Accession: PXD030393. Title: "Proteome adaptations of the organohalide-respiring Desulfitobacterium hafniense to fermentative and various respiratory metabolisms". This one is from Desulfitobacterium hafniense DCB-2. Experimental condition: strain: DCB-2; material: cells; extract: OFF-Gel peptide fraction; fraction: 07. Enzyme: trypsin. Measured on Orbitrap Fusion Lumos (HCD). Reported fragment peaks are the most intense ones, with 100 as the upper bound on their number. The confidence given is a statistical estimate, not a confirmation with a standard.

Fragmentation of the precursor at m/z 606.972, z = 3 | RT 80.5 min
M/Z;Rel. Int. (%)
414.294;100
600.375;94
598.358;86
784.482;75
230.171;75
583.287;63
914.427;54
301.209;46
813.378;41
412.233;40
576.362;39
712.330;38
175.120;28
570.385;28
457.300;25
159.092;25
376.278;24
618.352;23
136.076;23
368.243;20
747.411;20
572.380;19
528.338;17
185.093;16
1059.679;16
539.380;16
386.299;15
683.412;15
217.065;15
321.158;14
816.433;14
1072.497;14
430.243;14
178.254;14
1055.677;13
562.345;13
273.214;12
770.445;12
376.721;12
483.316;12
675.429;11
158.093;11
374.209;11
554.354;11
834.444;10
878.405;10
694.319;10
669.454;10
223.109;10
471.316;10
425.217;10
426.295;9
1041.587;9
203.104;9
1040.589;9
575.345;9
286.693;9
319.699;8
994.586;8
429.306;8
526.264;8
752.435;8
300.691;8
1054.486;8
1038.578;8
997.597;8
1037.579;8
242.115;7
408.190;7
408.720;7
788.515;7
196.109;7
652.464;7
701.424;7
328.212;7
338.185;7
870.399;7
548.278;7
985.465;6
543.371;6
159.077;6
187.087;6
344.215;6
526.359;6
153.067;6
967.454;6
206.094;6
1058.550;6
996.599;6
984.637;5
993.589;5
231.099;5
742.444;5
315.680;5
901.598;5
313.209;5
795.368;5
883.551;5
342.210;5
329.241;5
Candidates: {"[+229.1629]-ALWM[+15.9949]SATTEGTSYR": 0.99}
Bond coverage: 13 of 13; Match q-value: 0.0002; Measured neutral mass: 1817.894 Da; Order not shown by the fragments: none
Matched peaks: 136.076: imm. Y; 158.093: y1-17; 159.077: internal SA; 159.092: imm. W; 175.120: y1; 185.093: internal TT-18; 203.104: internal TT; 230.171: intact tag; 231.099: internal TE; 273.214: a1; 301.209: b1; 321.158: y2-17; 338.185: y2; 386.299: a2; 408.190: y3-17; 414.294: b2; 425.217: y3; 526.264: y4; 572.380: a3; 583.287: y5; 600.375: b3; 683.412: b4-64; 694.319: y6-18; 712.330: y6; 747.411: b4; 770.445: b5-64; 795.368: y7-18; 813.378: y7; 816.433: b5-18; 834.444: b5; 914.427: y8; 967.454: y9-18; 985.465: y9; 1054.486: y10-18; 1072.497: y10